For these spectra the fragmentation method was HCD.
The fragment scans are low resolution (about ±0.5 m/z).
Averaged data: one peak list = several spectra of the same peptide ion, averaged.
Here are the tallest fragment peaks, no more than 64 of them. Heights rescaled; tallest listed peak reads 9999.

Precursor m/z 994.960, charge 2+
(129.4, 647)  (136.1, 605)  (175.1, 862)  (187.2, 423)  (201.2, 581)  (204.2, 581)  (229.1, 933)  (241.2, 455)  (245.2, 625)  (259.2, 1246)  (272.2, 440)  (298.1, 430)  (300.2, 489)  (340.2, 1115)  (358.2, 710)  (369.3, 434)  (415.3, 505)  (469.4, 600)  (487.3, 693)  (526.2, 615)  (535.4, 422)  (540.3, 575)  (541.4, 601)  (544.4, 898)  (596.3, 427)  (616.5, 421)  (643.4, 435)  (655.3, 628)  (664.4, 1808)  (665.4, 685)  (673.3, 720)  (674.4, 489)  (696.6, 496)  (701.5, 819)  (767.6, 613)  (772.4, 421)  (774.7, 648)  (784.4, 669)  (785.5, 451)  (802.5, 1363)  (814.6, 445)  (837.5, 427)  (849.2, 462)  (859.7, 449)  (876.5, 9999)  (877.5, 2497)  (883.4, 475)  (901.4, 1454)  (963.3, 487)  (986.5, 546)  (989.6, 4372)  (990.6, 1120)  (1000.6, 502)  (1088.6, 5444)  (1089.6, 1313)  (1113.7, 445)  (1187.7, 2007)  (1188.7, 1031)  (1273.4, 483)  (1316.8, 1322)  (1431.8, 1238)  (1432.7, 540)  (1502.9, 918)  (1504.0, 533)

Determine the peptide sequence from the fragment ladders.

Precursor: m/z 994.960; charge: 2+; neutral mass: 1987.905 Da.

Reading from the C-terminal end, the y series starts at water plus a proton (19.018):
y1 175.1: +156.1 = R
y? 535.4: +360.3 = a gap (residues unknown)
y? 664.4: +129.0 = E
y? 876.5: +212.1 = a mass that would fit D + P, or L/I + V
y? 989.6: +113.1 = L/I
y? 1088.6: +99.0 = V
y? 1187.7: +99.1 = V
y? 1316.8: +129.1 = E
y? 1431.8: +115.0 = D
y? 1502.9: +71.1 = A
Remaining mass between the last y ion and MH+: 486.0 = a gap (residues unknown)

b fragments, read from the N-terminus, starting with one proton (1.007):
b2 259.2: +258.2 = tentatively E + E
b3 358.2: +99.0 = V
b4 487.3: +129.1 = E
b? 673.3: +186.0 = a mass that would fit W, or A + D, or E + G, or S + V
b? 802.5: +129.2 = E
b? 901.4: +98.9 = V
b? 1000.6: +99.2 = V
b? 1113.7: +113.1 = L/I

Partial sequence: [258.2 Da]VEADEVVL[212.1 Da]E[360.3 Da]R. L is written for L/I.

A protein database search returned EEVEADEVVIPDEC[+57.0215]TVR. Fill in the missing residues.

- EE: calculated 258.085, observed 258.2
- PD: calculated 212.080, observed 212.1
- C[+57.0215]TV: calculated 360.147, observed 360.3
Peptide mass: 1987.904 Da (calculated).

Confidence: firm
Fragment matches:
y1+	175.1
b2-H2O+	241.2
b2+	259.2
b3-H2O+	340.2
b3+	358.2
b4-H2O+	469.4
b4+	487.3
y4+	535.4
b5-H2O+	540.3
b6-H2O+	655.3
y5+	664.4
y5+ 13C	665.4
b6+	673.3
b7-H2O+	784.4
b7+	802.5
y7+	876.5
y7+ 13C	877.5
b8-H2O+	883.4
b8+	901.4
y8+	989.6
y8+ 13C	990.6
b9+	1000.6
y9+	1088.6
y9+ 13C	1089.6
b10+	1113.7
y10+	1187.7
y10+ 13C	1188.7
y11+	1316.8
y12+	1431.8
y12+ 13C	1432.7
y13+	1502.9
y13+ 13C	1504.0